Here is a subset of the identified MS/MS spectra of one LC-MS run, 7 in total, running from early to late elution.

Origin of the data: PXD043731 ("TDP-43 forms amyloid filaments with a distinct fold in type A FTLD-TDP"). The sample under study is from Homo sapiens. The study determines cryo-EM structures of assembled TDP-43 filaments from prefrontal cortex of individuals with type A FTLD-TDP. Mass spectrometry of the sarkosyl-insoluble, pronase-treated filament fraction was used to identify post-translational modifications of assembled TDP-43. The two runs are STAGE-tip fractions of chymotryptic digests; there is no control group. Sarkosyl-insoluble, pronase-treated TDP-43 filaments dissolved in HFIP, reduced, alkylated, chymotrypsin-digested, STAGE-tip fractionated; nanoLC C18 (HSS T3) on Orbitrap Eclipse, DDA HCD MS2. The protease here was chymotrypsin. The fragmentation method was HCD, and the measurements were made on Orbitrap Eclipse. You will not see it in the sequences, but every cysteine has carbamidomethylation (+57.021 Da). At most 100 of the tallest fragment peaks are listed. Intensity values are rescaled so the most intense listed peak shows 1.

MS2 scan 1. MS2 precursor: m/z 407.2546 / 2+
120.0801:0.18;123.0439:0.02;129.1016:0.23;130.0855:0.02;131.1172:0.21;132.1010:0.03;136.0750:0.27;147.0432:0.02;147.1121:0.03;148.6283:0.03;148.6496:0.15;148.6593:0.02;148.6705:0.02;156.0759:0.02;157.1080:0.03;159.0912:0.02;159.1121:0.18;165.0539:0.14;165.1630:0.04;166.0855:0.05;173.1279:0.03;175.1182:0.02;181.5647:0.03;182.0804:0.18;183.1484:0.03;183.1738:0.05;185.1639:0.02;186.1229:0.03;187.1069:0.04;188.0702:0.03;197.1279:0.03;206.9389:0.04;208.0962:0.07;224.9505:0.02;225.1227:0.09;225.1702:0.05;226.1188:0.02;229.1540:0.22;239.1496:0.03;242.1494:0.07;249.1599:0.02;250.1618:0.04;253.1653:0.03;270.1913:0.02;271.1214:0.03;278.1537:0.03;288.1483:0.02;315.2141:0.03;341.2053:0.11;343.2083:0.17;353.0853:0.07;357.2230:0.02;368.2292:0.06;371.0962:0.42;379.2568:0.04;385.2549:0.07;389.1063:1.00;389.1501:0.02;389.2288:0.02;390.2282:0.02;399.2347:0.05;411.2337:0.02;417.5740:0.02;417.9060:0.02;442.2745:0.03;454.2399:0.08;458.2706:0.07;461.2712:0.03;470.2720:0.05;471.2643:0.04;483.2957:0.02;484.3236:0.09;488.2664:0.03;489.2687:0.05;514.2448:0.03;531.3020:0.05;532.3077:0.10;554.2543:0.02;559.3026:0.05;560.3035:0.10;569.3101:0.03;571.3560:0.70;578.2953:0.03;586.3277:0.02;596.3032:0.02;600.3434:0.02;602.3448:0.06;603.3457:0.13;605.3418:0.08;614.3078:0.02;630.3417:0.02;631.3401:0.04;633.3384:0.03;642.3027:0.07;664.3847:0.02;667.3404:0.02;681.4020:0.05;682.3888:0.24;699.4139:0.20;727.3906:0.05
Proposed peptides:
* LQSVRPL via the M+1 peak (95%)
What each peak is: 132.1010 (y1); 229.1540 (y2); 385.2549 (y3); 484.3236 (y4); 571.3560 (y5); 699.4139 (y6); 242.1494 (b2); 681.4020 (b6); 341.2053 (b6++); 368.2292 (y3-NH3); 682.3888 (y6-NH3); 225.1227 (b2-NH3); 343.2083 (internal-SVR); 471.2643 (internal-QSVR)

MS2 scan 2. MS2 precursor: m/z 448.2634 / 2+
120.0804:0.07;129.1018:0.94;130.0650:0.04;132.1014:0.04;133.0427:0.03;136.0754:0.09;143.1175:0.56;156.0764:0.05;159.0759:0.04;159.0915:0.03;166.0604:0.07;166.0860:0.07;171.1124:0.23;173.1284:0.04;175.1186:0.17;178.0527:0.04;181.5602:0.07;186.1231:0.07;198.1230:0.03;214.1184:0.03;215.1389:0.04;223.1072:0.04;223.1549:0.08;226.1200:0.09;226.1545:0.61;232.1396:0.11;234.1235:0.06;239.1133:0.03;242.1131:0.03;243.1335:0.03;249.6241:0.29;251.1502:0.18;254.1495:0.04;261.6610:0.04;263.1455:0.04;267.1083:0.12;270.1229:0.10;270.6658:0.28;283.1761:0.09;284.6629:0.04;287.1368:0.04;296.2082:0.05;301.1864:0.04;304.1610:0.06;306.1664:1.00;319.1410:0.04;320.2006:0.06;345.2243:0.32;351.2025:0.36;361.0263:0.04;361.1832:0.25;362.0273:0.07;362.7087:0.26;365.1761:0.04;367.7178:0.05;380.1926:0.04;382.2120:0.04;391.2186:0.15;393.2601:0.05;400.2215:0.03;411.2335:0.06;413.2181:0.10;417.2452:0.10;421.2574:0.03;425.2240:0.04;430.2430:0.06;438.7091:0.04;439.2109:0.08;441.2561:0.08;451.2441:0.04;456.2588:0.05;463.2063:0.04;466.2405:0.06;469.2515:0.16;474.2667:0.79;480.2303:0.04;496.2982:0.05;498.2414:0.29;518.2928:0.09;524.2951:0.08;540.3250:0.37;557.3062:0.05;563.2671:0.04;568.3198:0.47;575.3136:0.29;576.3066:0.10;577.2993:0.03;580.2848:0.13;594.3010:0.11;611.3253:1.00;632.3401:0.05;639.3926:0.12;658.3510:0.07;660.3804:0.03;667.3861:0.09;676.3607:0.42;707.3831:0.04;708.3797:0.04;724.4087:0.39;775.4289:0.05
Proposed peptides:
* GLLHEGRL via the M+1 peak (99%)
What each peak is: 132.1014 (y1); 345.2243 (y3); 474.2667 (y4); 611.3253 (y5); 306.1664 (y5++); 724.4087 (y6); 362.7087 (y6++); 171.1124 (b2); 421.2574 (b4); 304.1610 (b6++); 382.2120 (b7++); 456.2588 (y4-H2O); 594.3010 (y5-NH3); 707.3831 (y6-NH3); 143.1175 (a2); 393.2601 (a4); 380.1926 (internal-LHE); 480.2303 (internal-HEGR)

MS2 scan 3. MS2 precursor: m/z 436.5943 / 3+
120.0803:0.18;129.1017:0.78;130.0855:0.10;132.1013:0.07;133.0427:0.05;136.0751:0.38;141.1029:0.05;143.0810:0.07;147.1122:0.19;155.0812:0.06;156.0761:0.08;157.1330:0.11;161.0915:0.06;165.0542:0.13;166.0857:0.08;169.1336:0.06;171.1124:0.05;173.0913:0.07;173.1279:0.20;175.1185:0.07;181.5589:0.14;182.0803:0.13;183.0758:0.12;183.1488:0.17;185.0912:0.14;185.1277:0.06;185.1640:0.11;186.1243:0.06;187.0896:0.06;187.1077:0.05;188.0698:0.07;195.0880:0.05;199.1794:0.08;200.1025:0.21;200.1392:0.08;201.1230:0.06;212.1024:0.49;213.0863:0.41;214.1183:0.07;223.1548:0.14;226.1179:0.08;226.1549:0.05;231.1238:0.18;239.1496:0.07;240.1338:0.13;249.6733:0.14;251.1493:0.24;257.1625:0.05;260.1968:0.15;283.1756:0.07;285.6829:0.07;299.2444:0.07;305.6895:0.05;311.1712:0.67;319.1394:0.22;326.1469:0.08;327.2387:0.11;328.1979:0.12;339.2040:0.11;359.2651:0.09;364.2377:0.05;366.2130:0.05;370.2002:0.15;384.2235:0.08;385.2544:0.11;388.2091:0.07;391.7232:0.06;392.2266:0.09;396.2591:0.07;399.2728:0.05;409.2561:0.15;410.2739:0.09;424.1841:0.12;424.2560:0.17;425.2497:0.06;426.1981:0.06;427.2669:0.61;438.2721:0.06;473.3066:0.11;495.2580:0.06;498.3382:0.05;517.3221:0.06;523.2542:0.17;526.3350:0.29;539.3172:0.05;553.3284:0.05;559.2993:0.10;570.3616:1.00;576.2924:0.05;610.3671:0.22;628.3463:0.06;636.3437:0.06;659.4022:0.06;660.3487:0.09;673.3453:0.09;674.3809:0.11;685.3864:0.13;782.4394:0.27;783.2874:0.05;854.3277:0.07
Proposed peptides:
* AQKVVPDPNVIK (99%)
What each peak is: 147.1122 (y1); 260.1968 (y2); 359.2651 (y3); 473.3066 (y4); 570.3616 (y5); 285.6829 (y5++); 685.3864 (y6); 782.4394 (y7); 391.7232 (y7++); 200.1025 (b2); 328.1979 (b3); 427.2669 (b4); 526.3350 (b5); 129.1017 (y1-H2O); 130.0855 (y1-NH3); 553.3284 (y5-NH3); 183.0758 (b2-NH3); 311.1712 (b3-NH3); 409.2561 (b4-H2O); 399.2728 (a4); 498.3382 (a5); 327.2387 (internal-KVV); 424.1841 (internal-PDPN); 424.2560 (internal-PNVI); 426.1981 (internal-DPNV); 523.2542 (internal-PDPNV)

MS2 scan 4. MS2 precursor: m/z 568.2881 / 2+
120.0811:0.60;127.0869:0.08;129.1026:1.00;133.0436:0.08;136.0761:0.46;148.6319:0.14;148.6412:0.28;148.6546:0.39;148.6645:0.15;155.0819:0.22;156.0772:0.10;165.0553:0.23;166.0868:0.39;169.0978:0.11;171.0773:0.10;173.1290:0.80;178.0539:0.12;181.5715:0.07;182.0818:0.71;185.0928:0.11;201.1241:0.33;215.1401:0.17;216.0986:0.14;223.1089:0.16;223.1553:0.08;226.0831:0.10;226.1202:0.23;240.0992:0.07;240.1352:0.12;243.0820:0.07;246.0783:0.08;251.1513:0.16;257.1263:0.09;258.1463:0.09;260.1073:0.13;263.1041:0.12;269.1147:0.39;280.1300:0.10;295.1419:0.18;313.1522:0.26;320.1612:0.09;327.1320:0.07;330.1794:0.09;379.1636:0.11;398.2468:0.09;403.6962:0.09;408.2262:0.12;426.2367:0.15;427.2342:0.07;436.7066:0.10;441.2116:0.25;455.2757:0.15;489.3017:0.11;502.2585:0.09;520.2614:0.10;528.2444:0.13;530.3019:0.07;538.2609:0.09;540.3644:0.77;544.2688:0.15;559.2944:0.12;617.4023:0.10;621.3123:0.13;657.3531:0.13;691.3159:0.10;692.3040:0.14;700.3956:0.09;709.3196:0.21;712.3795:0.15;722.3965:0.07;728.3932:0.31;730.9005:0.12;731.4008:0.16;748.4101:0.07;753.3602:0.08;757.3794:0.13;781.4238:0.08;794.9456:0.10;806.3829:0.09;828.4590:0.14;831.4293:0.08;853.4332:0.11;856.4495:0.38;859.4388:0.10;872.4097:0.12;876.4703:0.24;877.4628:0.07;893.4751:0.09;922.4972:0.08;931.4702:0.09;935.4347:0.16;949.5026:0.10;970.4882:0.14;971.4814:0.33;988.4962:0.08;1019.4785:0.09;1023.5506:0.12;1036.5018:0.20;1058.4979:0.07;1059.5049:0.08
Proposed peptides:
* VCQRIAQNF (99%)
What each peak is: 166.0868 (y1); 280.1300 (y2); 748.4101 (y6); 876.4703 (y7); 1036.5018 (y8); 260.1073 (b2); 544.2688 (b4); 657.3531 (b5); 728.3932 (b6); 856.4495 (b7); 970.4882 (b8); 263.1041 (y2-NH3); 859.4388 (y7-NH3); 1019.4785 (y8-NH3); 700.3956 (a6); 828.4590 (a7); 120.0811 (imm(F)); 133.0436 (imm(C(cam)))

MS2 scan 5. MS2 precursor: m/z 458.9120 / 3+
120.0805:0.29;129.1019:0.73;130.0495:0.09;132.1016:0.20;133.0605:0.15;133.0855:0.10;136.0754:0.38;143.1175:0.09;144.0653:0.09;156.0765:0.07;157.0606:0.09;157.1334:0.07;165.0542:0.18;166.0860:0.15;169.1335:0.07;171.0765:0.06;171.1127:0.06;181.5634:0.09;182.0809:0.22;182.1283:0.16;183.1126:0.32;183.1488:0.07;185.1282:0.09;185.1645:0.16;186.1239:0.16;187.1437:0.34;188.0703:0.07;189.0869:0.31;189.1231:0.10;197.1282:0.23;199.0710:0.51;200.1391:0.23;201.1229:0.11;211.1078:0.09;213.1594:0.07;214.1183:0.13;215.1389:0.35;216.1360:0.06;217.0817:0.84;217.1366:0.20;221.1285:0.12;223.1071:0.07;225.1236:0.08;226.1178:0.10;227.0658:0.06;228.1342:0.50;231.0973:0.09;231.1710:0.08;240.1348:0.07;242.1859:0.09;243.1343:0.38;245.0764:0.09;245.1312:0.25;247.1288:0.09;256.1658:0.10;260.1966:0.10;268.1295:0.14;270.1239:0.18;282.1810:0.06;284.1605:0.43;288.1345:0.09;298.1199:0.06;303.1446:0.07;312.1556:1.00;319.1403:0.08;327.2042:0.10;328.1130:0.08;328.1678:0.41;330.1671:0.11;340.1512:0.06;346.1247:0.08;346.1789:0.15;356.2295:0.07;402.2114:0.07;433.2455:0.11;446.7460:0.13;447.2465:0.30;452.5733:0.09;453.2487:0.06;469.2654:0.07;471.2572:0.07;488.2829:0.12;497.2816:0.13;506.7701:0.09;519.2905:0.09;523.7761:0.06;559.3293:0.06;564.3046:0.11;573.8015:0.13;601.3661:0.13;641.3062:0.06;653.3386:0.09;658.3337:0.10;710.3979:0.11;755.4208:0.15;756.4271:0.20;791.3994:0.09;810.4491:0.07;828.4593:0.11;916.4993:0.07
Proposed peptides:
* QVTELGRIASHY via the M+1 peak (85%)
What each peak is: 182.0809 (y1); 319.1403 (y2); 402.2114 (y7++); 916.4993 (y8); 573.8015 (y10++); 228.1342 (b2); 211.1078 (b2-NH3); 312.1556 (b3-NH3); 519.2905 (b10-H2O++); 200.1391 (a2); 452.5733 (precursor-H2O+++); 136.0754 (imm(Y))

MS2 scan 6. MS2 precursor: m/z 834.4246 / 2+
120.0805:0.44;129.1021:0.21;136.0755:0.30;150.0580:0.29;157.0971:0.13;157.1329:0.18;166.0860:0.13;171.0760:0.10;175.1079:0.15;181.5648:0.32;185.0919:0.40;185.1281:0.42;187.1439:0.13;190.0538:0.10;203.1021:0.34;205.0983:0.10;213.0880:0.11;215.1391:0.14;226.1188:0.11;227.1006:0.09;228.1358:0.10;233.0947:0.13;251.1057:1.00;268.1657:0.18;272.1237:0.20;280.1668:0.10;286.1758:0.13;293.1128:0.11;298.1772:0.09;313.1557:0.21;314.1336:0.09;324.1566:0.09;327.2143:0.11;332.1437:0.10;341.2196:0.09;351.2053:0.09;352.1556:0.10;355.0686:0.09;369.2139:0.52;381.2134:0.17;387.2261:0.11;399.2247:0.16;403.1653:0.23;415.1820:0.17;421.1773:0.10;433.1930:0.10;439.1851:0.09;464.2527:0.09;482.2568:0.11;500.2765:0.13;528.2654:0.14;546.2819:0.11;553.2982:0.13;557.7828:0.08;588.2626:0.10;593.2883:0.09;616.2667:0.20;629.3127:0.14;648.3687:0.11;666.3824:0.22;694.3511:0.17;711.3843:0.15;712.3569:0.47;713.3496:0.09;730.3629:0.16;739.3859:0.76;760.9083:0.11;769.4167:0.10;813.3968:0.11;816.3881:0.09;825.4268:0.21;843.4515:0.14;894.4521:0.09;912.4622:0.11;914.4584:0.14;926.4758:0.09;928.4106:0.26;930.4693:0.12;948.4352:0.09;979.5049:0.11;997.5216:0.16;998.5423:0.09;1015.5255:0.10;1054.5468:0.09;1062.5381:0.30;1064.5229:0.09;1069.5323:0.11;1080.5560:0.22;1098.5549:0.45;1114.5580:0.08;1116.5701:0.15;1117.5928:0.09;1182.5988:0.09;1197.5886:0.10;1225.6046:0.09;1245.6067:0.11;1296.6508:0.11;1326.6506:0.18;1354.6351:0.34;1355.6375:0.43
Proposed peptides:
* IATTPSITTETISTTM (99%)
What each peak is: 150.0580 (y1); 251.1057 (y2); 352.1556 (y3); 439.1851 (y4); 185.1281 (b2); 286.1758 (b3); 387.2261 (b4); 1015.5255 (b10); 1116.5701 (b11); 233.0947 (y2-H2O); 421.1773 (y4-H2O); 268.1657 (b3-H2O); 369.2139 (b4-H2O); 553.2982 (b6-H2O); 666.3824 (b7-H2O); 997.5216 (b10-H2O); 157.1329 (a2); 280.1668 (internal-PSI-H2O); 298.1772 (internal-PSI); 314.1336 (internal-TTE-H2O); 332.1437 (internal-TTE); 399.2247 (internal-TPSI); 433.1930 (internal-TTET); 629.3127 (internal-PSITTE)

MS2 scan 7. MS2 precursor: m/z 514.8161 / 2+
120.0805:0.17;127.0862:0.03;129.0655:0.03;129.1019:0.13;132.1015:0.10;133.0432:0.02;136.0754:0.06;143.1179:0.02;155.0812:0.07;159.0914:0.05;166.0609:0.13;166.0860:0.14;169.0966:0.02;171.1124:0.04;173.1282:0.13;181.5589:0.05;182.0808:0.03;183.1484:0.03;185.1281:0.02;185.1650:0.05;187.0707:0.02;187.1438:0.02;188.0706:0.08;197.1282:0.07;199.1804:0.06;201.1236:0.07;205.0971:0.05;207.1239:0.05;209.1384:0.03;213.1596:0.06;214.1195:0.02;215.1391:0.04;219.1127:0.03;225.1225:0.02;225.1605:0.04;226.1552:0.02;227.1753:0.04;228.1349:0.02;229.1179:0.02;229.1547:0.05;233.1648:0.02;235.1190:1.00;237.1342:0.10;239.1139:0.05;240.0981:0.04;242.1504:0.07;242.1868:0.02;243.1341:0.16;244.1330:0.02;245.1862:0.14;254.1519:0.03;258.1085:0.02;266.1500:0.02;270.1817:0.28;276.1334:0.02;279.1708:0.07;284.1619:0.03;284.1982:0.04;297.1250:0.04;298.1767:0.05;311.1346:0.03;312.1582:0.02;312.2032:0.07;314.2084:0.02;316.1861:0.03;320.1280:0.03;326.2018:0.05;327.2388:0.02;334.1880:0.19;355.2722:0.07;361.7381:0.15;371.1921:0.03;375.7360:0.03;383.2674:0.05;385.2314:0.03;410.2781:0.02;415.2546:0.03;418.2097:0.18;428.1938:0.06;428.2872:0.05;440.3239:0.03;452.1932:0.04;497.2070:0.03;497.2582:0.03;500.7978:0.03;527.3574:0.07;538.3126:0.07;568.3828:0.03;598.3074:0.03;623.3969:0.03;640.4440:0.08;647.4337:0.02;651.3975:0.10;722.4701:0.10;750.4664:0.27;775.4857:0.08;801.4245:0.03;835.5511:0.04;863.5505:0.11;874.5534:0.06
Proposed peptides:
* GPVQRIVIF (99%)
What each peak is: 166.0860 (y1); 279.1708 (y2); 647.4337 (y5); 775.4857 (y6); 874.5534 (y7); 155.0812 (b2); 254.1519 (b3); 538.3126 (b5); 651.3975 (b6); 326.2018 (b6++); 750.4664 (b7); 375.7360 (b7++); 863.5505 (b8); 127.0862 (a2); 226.1552 (a3); 623.3969 (a6); 722.4701 (a7); 835.5511 (a8); 120.0805 (imm(F))